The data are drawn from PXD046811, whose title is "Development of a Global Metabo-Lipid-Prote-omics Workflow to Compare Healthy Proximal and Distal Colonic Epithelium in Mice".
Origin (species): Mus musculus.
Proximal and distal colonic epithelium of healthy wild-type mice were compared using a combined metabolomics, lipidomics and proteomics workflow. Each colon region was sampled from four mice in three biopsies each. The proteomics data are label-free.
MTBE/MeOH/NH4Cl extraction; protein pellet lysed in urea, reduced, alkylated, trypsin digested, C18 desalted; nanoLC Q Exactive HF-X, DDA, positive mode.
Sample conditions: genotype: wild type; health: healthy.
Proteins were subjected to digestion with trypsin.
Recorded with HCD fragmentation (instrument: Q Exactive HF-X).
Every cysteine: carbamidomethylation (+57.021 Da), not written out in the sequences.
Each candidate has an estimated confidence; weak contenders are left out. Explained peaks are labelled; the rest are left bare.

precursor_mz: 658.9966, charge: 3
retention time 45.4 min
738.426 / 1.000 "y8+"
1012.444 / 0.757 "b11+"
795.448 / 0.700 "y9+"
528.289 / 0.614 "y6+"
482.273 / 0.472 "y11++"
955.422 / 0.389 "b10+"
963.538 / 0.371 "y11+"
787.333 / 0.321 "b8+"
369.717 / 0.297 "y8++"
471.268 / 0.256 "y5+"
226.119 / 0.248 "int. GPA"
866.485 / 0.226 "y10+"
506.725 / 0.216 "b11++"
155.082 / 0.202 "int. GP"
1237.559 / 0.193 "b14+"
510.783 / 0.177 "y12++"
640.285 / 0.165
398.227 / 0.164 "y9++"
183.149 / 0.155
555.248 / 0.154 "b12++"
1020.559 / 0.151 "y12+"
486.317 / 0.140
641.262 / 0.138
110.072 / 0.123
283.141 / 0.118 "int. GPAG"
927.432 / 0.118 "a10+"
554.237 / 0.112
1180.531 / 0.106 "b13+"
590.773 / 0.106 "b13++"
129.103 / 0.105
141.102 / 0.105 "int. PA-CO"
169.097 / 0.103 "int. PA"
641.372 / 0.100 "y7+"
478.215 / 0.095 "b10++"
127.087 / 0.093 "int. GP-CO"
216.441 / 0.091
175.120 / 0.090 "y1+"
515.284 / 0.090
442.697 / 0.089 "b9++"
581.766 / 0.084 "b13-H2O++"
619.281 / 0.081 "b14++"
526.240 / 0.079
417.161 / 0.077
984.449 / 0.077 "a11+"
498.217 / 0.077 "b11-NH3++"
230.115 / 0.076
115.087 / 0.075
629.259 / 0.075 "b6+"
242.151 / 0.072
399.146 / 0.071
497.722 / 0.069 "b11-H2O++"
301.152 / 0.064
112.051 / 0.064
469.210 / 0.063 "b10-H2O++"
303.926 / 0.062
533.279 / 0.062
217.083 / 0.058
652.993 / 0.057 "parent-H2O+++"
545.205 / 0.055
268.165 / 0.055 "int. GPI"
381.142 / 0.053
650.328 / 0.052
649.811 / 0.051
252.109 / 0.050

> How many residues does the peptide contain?
22 amino acid residues.

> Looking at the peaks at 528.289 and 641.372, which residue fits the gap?
Observed 113.083, residue mass 113.084, matched to leucine or isoleucine (L/I).

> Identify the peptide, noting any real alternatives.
{"NGDRGETGPAGPAGPIGPAGAR": "99%"}